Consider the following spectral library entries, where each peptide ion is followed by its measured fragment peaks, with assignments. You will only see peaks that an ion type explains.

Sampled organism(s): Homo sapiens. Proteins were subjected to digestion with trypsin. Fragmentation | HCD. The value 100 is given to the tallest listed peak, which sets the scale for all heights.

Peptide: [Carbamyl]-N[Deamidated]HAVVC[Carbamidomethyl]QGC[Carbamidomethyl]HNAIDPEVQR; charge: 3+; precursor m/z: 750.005
133.043  5 (imm(C(cam)))
175.119  22 (y1)
209.103  6 (internal HA)
252.109  5 (internal HN)
268.105  8 (a2)
278.088  8 (b2-H2O)
279.072  9 (b2-NH3)
296.099  34 (b2)
346.118  4 (internal C[Carbamidomethyl]QG)
349.126  9 (b3-H2O)
350.111  6 (b3-NH3)
367.136  17 (b3)
402.247  6 (y3)
466.204  8 (b4)
589.802  5 (y10(2+))
628.342  100 (y5)
743.369  13 (y6)
842.376  4 (y14(2+))
842.880  5 (y14(2+)+i)
856.451  6 (y7)
891.902  7 (y15(2+))
892.403  8 (y15(2+)+i)
927.488  10 (y8)
941.440  6 (y16(2+))
976.962  9 (y17(2+))
1041.533  14 (y9)
1178.590  6 (y10)
Confidence in the match: 99%